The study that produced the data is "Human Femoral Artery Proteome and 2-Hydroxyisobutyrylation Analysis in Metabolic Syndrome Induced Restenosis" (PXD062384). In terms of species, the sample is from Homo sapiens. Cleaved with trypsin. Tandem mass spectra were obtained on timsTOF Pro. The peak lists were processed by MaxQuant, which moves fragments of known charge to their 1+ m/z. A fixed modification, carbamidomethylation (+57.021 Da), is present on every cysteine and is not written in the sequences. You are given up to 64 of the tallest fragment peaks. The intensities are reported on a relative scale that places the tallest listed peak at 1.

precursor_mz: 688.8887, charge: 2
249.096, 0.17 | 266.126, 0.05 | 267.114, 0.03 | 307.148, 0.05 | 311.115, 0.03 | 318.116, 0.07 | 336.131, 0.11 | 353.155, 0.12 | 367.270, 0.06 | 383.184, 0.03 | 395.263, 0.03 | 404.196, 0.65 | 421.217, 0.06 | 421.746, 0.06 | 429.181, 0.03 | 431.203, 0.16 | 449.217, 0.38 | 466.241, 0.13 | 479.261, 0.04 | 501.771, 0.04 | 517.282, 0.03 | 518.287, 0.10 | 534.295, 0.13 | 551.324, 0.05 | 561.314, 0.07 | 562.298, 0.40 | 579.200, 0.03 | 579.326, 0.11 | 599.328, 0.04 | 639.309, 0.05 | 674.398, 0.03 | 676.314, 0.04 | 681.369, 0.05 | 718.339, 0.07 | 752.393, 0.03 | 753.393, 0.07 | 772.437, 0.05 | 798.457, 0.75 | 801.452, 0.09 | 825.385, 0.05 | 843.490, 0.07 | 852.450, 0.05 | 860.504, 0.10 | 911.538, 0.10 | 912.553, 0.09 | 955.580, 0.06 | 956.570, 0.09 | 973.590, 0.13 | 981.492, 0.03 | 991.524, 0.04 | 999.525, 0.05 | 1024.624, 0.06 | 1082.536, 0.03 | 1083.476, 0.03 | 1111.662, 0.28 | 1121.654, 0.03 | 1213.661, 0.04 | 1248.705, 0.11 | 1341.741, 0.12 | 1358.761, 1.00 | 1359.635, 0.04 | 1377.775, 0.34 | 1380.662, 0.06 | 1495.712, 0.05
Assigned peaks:
mz,ion
307.148,y2
404.196,y3
517.282,y4
798.457,y7
911.538,y8
1024.624,y9
1111.662,y10
1248.705,y11
266.126,b2
353.155,b3
466.241,b4
579.326,b5
860.504,b8
973.590,b9
249.096,b2-NH3
336.131,b3-NH3
449.217,b4-NH3
561.314,b5-H2O
562.298,b5-NH3
772.437,b7-NH3
421.746,b8-H2O++
955.580,b9-H2O
956.570,b9-NH3
1213.661,b11-NH3
395.263,internal IPLA
Top candidate: QHSIIPLALPCK
Chance of being right: 99%
Error: -1.3 ppm; Share of listed intensity explained: 55%; Bonds covered: 8 of 11; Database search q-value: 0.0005; Protein: Tensin-1 (TNS1, Q9HBL0); Protein positions: 1660-1671; Protein's organism: Homo sapiens; Precursor neutral mass: 1375.763 Da; Residues the ladder does not order: P6-A8, C11-K12